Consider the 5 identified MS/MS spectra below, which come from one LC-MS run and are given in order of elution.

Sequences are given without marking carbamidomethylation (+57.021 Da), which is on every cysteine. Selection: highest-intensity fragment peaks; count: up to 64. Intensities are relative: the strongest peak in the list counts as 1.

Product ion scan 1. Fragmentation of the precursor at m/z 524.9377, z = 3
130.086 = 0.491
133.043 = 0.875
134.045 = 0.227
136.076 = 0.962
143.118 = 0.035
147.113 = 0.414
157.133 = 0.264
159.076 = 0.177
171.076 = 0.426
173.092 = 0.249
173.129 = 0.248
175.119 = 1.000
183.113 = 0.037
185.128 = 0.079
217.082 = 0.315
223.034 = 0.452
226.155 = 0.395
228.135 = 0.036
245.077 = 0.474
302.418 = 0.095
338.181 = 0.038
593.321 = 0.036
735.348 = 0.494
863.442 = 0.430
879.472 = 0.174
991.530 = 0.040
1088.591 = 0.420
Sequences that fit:
1. AGVCPPKKSAQ(deam)CLR - 0.90
Error: +0.0 ppm
Bond coverage: 7 of 13
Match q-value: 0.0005
Protein: Antileukoproteinase (SLPI, P03973)
Organism: Homo sapiens
Assignments: y(1) (175.119) | y(6) (735.348) | y(7) (863.442) | y(8) (991.530) | y(9) (1088.591) | y(10)^2 (593.321) | b(3) (228.135) | imm C(cam) (133.043) | imm C(cam) M+1 (134.045)

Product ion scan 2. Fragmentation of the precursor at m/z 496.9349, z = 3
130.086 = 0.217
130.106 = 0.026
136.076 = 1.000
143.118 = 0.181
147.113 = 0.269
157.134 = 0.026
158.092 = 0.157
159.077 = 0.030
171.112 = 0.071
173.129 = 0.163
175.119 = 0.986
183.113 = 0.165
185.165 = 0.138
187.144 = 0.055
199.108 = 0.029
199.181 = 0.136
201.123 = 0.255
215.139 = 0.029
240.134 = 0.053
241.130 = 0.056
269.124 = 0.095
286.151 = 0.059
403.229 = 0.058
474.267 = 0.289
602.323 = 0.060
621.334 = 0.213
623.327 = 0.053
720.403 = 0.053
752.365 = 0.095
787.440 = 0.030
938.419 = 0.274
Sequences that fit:
1. REPTRQ(deam)VFAVQ(deam)R - 0.95
Error: -1.1 ppm
Bond coverage: 6 of 11
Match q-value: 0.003
Protein: Neutrophil elastase (ELANE, P08246)
Organism: Homo sapiens
Assignments: y(1) (175.119) | y(3) (403.229) | y(4) (474.267) | y(5) (621.334) | y(6) (720.403) | y(10)^2 (602.323) | b(2) (286.151) | y(1)-NH3 (158.092) | b(2)-NH3 (269.124) | b(5)-NH3 (623.327) | b(6)-NH3 (752.365)

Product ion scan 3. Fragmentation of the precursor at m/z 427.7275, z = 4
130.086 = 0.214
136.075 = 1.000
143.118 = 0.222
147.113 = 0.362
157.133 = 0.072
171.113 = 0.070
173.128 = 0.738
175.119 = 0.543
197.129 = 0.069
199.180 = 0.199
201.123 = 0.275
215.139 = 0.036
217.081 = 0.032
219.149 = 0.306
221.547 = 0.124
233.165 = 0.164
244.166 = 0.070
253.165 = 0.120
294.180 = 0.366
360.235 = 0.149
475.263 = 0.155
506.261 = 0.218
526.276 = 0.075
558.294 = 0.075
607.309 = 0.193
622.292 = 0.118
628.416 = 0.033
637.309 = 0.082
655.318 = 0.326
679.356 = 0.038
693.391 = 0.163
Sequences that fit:
1. IRYYTYLIM(ox)N(deam)KGR - 0.85
Error: -0.3 ppm
Bond coverage: 4 of 12
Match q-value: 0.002
Protein: Complement C3 (C3, P01024)
Organism: Homo sapiens
Assignments: y(1) (175.119) | y(3) (360.235) | y(4) (475.263) | y(5) (622.292) | b(2)-NH3 (253.165) | b(5)-H2O (679.356) | imm Y (136.075)

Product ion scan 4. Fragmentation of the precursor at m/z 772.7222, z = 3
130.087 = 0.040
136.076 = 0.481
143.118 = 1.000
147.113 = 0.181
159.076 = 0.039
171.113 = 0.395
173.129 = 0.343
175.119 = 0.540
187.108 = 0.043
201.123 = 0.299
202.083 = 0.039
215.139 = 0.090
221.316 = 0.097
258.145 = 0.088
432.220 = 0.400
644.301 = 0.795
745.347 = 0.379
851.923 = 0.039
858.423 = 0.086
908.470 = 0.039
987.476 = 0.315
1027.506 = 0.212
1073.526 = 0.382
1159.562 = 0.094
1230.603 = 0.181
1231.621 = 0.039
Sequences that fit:
1. AVSNEIVRFPTDQ(deam)LTPDQER - 0.98
Error: +2.3 ppm
Bond coverage: 10 of 19
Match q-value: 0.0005
Protein: Myeloperoxidase (MPO, P05164)
Organism: Homo sapiens
Assignments: y(1) (175.119) | y(3) (432.220) | y(5) (644.301) | y(6) (745.347) | y(7) (858.423) | y(8) (987.476) | y(14)^2 (851.923) | y(15)^2 (908.470) | y(18)^2 (1073.526) | b(2) (171.113) | b(3) (258.145) | a(2) (143.118) | internal VS (187.108) | internal SN (202.083) | internal LT (215.139)

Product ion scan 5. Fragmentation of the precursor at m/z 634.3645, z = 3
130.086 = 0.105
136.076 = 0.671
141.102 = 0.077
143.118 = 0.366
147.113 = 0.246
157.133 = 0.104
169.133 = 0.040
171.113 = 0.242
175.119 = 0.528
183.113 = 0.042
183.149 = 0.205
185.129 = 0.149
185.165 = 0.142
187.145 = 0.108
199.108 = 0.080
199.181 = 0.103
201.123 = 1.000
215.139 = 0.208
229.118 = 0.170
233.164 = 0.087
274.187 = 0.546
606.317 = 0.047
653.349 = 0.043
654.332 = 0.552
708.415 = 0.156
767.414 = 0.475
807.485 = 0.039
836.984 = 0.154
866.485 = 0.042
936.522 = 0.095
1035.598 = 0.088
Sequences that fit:
1. DIPQRLVNVVLGAHN(deam)VR - 0.90
Error: +3.9 ppm
Bond coverage: 7 of 16
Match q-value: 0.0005
Protein: Myeloblastin (PRTN3, P24158)
Organism: Homo sapiens
Assignments: y(1) (175.119) | y(2) (274.187) | y(6) (654.332) | y(7) (767.414) | y(8) (866.485) | y(15)^2 (836.984) | b(2) (229.118) | b(8) (936.522) | b(9) (1035.598) | a(2) (201.123) | internal LG-CO (143.118) | internal LG (171.113) | internal PQRLVN (708.415)

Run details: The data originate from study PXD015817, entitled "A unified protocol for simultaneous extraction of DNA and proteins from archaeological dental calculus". The analysed material came from Homo sapiens. Conditions of this sample: material: archaeological dental calculus. Cleavage enzyme: trypsin. Tandem mass spectra were obtained on Q Exactive.